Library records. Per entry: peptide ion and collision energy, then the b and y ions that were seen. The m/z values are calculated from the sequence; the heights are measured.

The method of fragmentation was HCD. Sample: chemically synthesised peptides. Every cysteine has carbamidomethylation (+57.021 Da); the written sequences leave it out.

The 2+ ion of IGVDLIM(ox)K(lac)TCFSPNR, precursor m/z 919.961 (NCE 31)
```
175.119|100 y1
386.215|81 y3
498.292|73 b5
385.208|70 b4
473.247|62 y4
620.315|25 y5
171.113|21 b2
289.162|18 y2
270.181|16 b3
863.419|12 y14²⁺
780.346|10 y6
541.258|7 y8²⁺
1366.675|6 b11
758.412|5 b7
611.376|4 b6
530.291|3 b9²⁺
832.905|2 b14²⁺
```

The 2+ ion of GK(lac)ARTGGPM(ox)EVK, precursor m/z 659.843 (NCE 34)
```
700.374|100 b7
586.331|26 b5
522.259|21 y4
485.283|11 b4
147.113|8 y1
329.182|4 b3
258.145|4 b2
```

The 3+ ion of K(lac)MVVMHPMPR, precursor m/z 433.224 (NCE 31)
```
500.265|100 y4
272.172|67 y2
483.754|29 y8²⁺
175.119|29 y1
431.232|22 b3
250.636|21 y4²⁺
434.220|21 y7²⁺
768.364|20 y6
319.166|20 y5²⁺
637.324|18 y5
549.274|16 y9²⁺
403.212|14 y3
530.301|14 b4
332.164|14 b2
867.433|10 y7
384.686|9 y6²⁺
661.341|4 b5
562.277|4 b9²⁺
399.704|4 b6²⁺
966.501|2 y8
798.400|1 b6
216.120|1 b3²⁺
```

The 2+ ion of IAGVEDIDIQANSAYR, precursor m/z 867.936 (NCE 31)
```
1037.501|100 y9
242.150|82 b3
175.119|78 y1
809.390|73 y7
811.394|72 y15²⁺
1394.655|42 y12
185.128|42 b2
341.218|40 b4
496.251|40 y4
681.331|40 y6
922.474|36 y8
585.288|30 b6
409.219|15 y3
1265.612|14 y11
610.294|13 y5
813.399|12 b8
1550.745|5 y14
1493.723|5 y13
338.182|4 y2
698.372|3 b7
1054.542|2 b10
470.261|2 b5
```

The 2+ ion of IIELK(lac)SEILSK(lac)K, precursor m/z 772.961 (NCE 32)
```
876.504|100 y7
227.175|84 b2
356.218|70 b3
434.261|54 y3
1318.746|52 y10
1076.620|43 y8
1189.704|39 y9
547.345|34 y4
443.250|26 b7²⁺
147.113|25 y1
660.429|23 y5
347.229|22 y2
789.472|18 y6
556.334|18 b9²⁺
538.814|12 y8²⁺
469.302|11 b4
885.493|11 b7
595.356|8 y9²⁺
669.418|6 b5
998.577|3 b8
395.239|3 y6²⁺
1431.830|1 y11
659.877|1 y10²⁺
378.729|1 b6²⁺
1111.661|1 b9
1198.693|1 b10
```

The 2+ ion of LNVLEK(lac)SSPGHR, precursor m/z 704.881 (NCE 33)
```
228.134|100 b2
969.475|74 y8
1082.559|63 y9
327.203|52 b3
640.316|47 y6
840.432|47 y7
466.252|34 y4
553.284|24 y5
1181.627|20 y10
440.287|20 b4
175.119|15 y1
541.783|9 y9²⁺
591.317|3 y10²⁺
420.720|3 y7²⁺
312.178|3 y2
569.329|3 b5
1295.670|3 y11
485.241|2 y8²⁺
648.339|2 y11²⁺
769.445|2 b6
1234.643|2 b11
856.477|1 b7
```

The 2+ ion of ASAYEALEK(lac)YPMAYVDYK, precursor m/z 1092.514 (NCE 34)
```
986.465|100 y8
1149.529|40 y9
147.113|33 y1
310.176|31 y2
425.203|30 y3
524.271|23 y4
687.335|22 y5
758.372|20 y6
1349.645|18 y10
230.114|17 b3
1591.771|11 y12
1478.687|10 y11
522.219|9 b5
593.257|8 b6
159.076|5 b2
```

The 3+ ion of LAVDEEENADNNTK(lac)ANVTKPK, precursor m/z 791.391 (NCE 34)
```
244.166|100 y2
185.128|98 b2
757.457|36 y7
473.308|24 y4
957.573|23 y8
686.420|22 y6
372.261|22 y3
1058.620|19 y9
1401.733|17 y12
1286.706|15 y11
1172.663|13 y10
572.377|12 y5
1044.988|12 y18²⁺
147.113|11 y1
1472.770|11 y13
793.910|11 y14²⁺
922.953|10 y16²⁺
858.432|10 y15²⁺
987.474|9 y17²⁺
736.889|8 y13²⁺
701.370|8 y12²⁺
284.197|7 b3
1586.813|7 y14
1094.522|6 y19²⁺
399.224|5 b4
643.857|4 y11²⁺
1130.040|3 y20²⁺
971.432|3 b9
528.266|3 b5
657.309|2 b6
529.814|2 y9²⁺
586.835|2 y10²⁺
```

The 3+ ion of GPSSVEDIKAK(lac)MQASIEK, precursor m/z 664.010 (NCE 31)
```
155.081|100 b2
781.908|35 y13²⁺
918.475|34 y16²⁺
147.113|32 y1
242.114|32 b3
276.155|31 y2
717.387|25 y12²⁺
874.959|25 y15²⁺
1077.561|25 y9
831.443|24 y14²⁺
806.408|24 y7
476.271|19 y4
659.874|17 y11²⁺
547.309|15 y5
1006.524|14 y8
603.332|14 y10²⁺
428.214|12 b5
675.367|12 y6
389.239|6 y3
1205.656|5 y10
785.368|4 b8
757.880|4 b14²⁺
672.284|3 b7
539.284|3 y9²⁺
658.332|3 b12²⁺
592.812|3 b11²⁺
1318.740|2 y11
338.187|2 y6²⁺
457.235|2 b9²⁺
1315.656|1 b12
274.158|1 y5²⁺
1184.616|1 b11
```

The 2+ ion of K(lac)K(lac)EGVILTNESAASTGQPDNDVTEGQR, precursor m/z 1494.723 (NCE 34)
```
1130.507|100 y10
401.239|85 b2
360.199|70 y3
918.428|60 y8
689.358|55 y6
530.282|50 b3
587.304|44 b4
590.289|43 y5
175.119|37 y1
1503.667|27 y14
1315.587|27 y12
686.372|22 b5
489.242|20 y4
```